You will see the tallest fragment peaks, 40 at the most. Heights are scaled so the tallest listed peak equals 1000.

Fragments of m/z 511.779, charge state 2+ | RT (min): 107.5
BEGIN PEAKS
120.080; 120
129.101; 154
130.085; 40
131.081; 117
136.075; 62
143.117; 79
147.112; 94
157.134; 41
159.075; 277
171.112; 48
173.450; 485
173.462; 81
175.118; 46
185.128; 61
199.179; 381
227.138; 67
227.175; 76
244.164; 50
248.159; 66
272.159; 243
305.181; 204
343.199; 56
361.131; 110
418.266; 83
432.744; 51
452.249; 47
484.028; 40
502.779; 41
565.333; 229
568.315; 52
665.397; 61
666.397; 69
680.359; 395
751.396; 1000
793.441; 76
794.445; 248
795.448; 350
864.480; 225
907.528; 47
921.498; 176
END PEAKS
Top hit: TGLADFLGTK
Match probability: 99%
Elemental formula: C46H75N11O15
Monoisotopic mass: 1021.5444 Da
Matched intensity: 63%
Bond coverage: 9 of 9
What each peak is: 147.112 [y1], 248.159 [y2], 305.181 [y3], 418.266 [y4], 565.333 [y5], 680.359 [y6], 751.396 [y7], 864.480 [y8], 432.744 [y8++], 921.498 [y9], 159.075 [b2], 272.159 [b3], 343.199 [b4], 129.101 [y1-H2O], 130.085 [y1-NH3], 452.249 [y9-H2O++], 131.081 [a2], 244.164 [a3], 502.779 [precursor-H2O++], 143.117 [int. GL-CO], 157.134 [int. LA-CO], 171.112 [int. GL], 185.128 [int. LA], 120.080 [F immonium]

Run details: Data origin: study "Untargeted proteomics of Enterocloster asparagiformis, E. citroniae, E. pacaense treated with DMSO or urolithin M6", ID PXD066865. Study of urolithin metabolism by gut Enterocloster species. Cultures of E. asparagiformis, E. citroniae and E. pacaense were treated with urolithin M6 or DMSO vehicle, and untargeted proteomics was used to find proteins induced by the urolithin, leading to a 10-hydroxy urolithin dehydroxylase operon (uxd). Recorded for this sample: material: cell lysate; treatment: vehicle (DMSO); time: 4 h. Proteins were digested with trypsin. Data were collected on Orbitrap Fusion.